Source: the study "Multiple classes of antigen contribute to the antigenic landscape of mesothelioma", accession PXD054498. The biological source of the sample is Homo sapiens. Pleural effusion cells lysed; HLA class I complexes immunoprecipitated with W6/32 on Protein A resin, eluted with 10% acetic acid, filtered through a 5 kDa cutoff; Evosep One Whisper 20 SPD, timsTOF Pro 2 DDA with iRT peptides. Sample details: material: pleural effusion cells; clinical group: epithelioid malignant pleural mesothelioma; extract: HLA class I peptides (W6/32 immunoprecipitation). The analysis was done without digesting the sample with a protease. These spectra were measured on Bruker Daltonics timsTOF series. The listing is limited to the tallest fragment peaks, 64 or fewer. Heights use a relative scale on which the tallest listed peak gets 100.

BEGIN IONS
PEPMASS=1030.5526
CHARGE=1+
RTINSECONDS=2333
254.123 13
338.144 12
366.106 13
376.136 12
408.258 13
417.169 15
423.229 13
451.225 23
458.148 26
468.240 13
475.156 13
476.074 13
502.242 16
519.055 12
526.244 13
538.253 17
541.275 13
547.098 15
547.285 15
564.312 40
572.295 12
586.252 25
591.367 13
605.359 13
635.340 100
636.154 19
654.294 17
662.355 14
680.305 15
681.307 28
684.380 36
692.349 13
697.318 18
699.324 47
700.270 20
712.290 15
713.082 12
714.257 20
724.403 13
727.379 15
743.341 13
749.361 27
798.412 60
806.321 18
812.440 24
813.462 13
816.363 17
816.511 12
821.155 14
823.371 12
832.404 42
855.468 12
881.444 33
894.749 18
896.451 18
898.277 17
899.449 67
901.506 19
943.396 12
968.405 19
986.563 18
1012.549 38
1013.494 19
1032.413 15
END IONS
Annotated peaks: 338.144 b3, 423.229 a4, 451.225 b4, 564.312 b5, 635.340 b6, 798.412 b7, 881.444 b8-18, 899.449 b8, 901.506 y8, 1012.549 precursor-18, 1013.494 precursor-17
Possible peptides:
#1 EHALLAYTL (99%)
Error: -4.0 ppm
Matched intensity: 32%
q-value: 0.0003
Order not fixed by the main ion series: H2-A3